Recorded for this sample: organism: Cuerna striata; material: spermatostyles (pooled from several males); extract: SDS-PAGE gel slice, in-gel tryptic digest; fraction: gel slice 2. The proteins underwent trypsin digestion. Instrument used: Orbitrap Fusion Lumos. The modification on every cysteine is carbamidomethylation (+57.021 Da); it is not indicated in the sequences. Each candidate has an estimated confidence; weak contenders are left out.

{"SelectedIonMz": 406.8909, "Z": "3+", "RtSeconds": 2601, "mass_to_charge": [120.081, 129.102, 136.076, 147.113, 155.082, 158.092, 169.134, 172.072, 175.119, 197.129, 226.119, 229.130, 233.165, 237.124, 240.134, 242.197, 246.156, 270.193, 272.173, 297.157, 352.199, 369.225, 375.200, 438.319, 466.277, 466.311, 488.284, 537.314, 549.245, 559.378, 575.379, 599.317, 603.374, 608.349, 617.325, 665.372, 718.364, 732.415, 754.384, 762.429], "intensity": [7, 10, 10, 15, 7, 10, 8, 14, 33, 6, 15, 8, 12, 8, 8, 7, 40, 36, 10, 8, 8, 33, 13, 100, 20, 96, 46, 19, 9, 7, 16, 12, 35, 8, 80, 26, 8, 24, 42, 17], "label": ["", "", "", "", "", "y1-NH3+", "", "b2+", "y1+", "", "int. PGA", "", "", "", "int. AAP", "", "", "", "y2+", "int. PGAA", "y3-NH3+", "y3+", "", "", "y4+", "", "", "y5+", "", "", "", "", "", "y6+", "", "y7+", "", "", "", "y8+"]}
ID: GNIATPGAAPPPR [99%]
Mods: none
Intensity explained: 26%
Cleavages seen: 9 of 12
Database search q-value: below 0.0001
Measured neutral mass: 1217.651 Da
Probably mixed in: RIPVHELEAR, charge 3, m/z 407.23; its peaks: y2+ 246.156, b2+ 270.193, y3+ 375.200, b4+ 466.311, y4+ 488.284, b5+ 603.374, y5+ 617.325, b6+ 732.415, y6+ 754.384